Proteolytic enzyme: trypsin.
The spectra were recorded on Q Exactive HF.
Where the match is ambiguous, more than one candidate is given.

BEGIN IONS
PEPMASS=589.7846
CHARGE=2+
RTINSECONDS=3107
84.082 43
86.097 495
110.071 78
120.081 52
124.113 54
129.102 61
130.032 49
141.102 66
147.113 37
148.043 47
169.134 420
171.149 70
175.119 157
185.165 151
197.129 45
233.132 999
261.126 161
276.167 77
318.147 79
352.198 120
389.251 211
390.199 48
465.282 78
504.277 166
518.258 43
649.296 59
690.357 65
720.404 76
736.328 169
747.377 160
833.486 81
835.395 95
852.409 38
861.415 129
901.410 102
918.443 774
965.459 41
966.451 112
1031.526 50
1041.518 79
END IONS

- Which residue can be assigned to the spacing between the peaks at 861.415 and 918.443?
  Taking the difference yields 57.028, in agreement with glycine (G), residue mass 57.021.

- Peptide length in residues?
  Its length is 10 residues.

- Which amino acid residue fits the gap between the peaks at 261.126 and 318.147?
  The gap comes to 57.021. The residue that fits is glycine (G), residue mass 57.021.

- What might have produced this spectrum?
  1. M[Oxidation]IGNGWDLTR (99%)

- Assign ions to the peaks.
  175.119 [y1] | 276.167 [y2] | 389.251 [y3] | 504.277 [y4] | 690.357 [y5] | 747.377 [y6] | 861.415 [y7] | 918.443 [y8] | 1031.526 [y9] | 261.126 [b2] | 318.147 [b3] | 901.410 [y8-NH3] | 197.129 [b2-CH4SO] | 233.132 [a2] | 86.097 [immonium L/I]
Likely also present: ITHLPTGLVVSMQNEK (3+), giving 147.113 [y1] | 352.198 [b3] | 390.199 [y3] | 465.282 [b4] | 518.258 [y4] | 649.296 [y5] | 720.404 [b7] | 736.328 [y6] | 833.486 [b8] | 835.395 [y7]